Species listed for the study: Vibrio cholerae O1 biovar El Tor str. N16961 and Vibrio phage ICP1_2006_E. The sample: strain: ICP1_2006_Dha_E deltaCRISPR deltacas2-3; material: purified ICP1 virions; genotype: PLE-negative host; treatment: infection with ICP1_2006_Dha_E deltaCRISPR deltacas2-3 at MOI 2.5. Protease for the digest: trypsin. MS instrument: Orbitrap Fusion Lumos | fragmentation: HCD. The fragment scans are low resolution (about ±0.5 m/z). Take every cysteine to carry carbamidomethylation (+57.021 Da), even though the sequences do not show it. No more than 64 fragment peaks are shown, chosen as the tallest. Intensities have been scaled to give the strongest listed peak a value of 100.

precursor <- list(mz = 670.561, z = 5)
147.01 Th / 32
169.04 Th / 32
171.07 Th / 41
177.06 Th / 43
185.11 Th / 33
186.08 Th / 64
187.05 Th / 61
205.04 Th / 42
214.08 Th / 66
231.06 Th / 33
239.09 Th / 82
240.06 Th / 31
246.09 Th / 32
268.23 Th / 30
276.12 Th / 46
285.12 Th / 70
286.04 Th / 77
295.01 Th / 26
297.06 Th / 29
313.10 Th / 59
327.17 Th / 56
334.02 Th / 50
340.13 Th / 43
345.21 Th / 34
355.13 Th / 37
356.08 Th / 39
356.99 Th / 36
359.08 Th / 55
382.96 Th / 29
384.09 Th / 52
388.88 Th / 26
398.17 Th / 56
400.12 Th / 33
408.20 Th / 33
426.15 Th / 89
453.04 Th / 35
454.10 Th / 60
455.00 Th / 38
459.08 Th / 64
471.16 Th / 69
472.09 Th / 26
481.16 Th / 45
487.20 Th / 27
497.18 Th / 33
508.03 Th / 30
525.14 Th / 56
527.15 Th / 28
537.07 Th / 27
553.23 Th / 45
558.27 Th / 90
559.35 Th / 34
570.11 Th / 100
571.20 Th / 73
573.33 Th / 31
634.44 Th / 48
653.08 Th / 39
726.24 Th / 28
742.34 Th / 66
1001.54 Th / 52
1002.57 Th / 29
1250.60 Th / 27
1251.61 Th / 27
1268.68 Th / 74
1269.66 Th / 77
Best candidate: ADVANVVGFIDDQQFGEFKPAVGTTALVNVVK
Est. probability: 0.90
PTMs: none; Theoretical neutral mass: 3347.7402 Da; Intensity explained: 30%; Cleavages seen: 12 of 31; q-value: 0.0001; Measured neutral mass: 3347.769 Da; Order not shown by the fragments: A1-V3, A4-N5, V7-G8, F9-K19, P20-V22, G23-T25, A26-L27
Marked peaks: 147.01 -> y1, 246.09 -> y2, 345.21 -> y3, 459.08 -> y4, 558.27 -> y5, 742.34 -> y7, 1001.54 -> y10, 1268.68 -> y13, 286.04 -> b3, 471.16 -> b5, 570.11 -> b6, 726.24 -> b8, 327.17 -> y3-18, 1250.60 -> y13-18, 472.09 -> b5 iso1, 559.35 -> y5 iso1, 1002.57 -> y10 iso1